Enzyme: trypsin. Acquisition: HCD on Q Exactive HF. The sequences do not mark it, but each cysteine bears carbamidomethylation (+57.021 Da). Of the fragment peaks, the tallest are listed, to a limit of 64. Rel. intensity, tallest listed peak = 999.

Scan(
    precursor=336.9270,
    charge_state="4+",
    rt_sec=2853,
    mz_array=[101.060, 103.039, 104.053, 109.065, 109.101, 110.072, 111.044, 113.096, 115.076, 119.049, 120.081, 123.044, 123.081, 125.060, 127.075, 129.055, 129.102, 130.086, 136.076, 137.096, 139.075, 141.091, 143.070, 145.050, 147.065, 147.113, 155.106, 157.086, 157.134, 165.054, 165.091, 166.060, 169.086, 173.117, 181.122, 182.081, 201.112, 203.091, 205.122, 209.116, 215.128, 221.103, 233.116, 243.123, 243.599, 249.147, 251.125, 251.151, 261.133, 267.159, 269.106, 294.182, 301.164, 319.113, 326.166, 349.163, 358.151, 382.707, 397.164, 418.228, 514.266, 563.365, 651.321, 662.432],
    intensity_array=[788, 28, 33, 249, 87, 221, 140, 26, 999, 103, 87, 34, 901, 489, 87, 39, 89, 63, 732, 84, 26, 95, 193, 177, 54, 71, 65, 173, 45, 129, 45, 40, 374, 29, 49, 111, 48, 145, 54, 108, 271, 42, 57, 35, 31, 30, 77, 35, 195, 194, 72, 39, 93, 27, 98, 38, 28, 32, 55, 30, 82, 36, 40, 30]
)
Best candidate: MHQIALHGYFK
How sure: 0.99
Modified residues: none
Elemental formula: C63H93N17O14S
Bonds covered: 8 of 10
Residues whose order the peaks leave open: M1-H2, G8-Y9
Assignments:
| m/z | ion |
|---|---|
| 147.113 | y1 |
| 294.182 | y2 |
| 514.266 | y4 |
| 651.321 | y5 |
| 326.166 | y5^2 |
| 382.707 | y6^2 |
| 418.228 | y7^2 |
| 269.106 | b2 |
| 397.164 | b3 |
| 129.102 | y1-18 |
| 130.086 | y1-17 |
| 104.053 | imm M |
| 110.072 | imm H |
| 120.081 | imm F |
| 136.076 | imm Y |